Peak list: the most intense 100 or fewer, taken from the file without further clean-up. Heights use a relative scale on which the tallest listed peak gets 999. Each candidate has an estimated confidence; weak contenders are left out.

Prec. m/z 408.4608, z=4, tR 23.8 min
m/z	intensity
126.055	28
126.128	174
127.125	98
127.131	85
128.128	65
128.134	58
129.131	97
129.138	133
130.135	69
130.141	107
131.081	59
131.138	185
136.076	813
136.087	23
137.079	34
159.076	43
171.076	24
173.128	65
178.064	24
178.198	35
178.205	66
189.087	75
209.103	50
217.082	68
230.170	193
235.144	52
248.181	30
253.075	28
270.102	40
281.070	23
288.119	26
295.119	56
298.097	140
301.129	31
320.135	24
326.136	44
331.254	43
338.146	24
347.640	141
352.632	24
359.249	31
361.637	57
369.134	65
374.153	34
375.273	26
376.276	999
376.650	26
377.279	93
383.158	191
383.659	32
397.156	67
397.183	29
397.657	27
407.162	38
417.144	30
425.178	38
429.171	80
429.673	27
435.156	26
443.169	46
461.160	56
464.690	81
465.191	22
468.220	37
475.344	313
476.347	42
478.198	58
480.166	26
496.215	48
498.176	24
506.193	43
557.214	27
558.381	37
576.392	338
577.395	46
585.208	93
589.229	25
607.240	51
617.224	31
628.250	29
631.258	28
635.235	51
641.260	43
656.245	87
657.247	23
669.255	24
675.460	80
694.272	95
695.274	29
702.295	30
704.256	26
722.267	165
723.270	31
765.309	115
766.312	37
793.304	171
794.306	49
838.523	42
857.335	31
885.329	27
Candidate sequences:
  ASEAHC(cam)HYVTVK(tmt) (near certain)
Molecular formula: C68[13C]4H112N19[15N]O21S
Precursor mass error: +0.3 ppm
Explained intensity: 70%
Peak annotations: 126.128 [reporter ion]; 127.125 [reporter ion]; 127.131 [reporter ion]; 128.128 [reporter ion]; 128.134 [reporter ion]; 129.131 [reporter ion]; 129.138 [reporter ion]; 130.135 [reporter ion]; 130.141 [reporter ion]; 131.138 [reporter ion]; 136.076 [imm(Y)]; 137.079 [imm(Y) M+1]; 159.076 [b2]; 189.087 [internal SE-CO]; 209.103 [internal AH]; 217.082 [internal SE]; 230.170 [whole tag]; 270.102 [internal HC(cam)-CO]; 288.119 [b3]; 298.097 [internal HC(cam)]; 301.129 [internal HY]; 320.135 [internal EAH-H2O]; 338.146 [internal EAH]; 359.249 [y1-NH3]; 369.134 [internal AHC(cam)]; 376.276 [y1]; 377.279 [y1 M+1]; 397.156 [b7++]; 397.657 [b7++ M+1]; 425.178 [internal SEAH]; 435.156 [internal HC(cam)H]; 461.160 [internal C(cam)HY]; 468.220 [a5]; 475.344 [y2]; 476.347 [y2 M+1]; 496.215 [b5]; 498.176 [internal EAHC(cam)]; 506.193 [internal AHC(cam)H]; 558.381 [y3-H2O]; 576.392 [y3]; 577.395 [y3 M+1]; 628.250 [a6]; 656.245 [b6]; 657.247 [b6 M+1]; 675.460 [y4]; 765.309 [a7]; 766.312 [a7 M+1]; 793.304 [b7]; 794.306 [b7 M+1]; 838.523 [y5]

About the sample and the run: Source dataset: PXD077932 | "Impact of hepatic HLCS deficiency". Origin (species): Mus musculus. Sample conditions: run type: fraction series; material: liver; genotype: Hlcs floxed; time: 24 h fasted; tmt mix: eGFP-injected control and iCre-injected Hlcs liver knockout; fraction: 22. Proteins were subjected to digestion with trypsin. How were the spectra acquired? On Orbitrap Fusion Lumos, using HCD.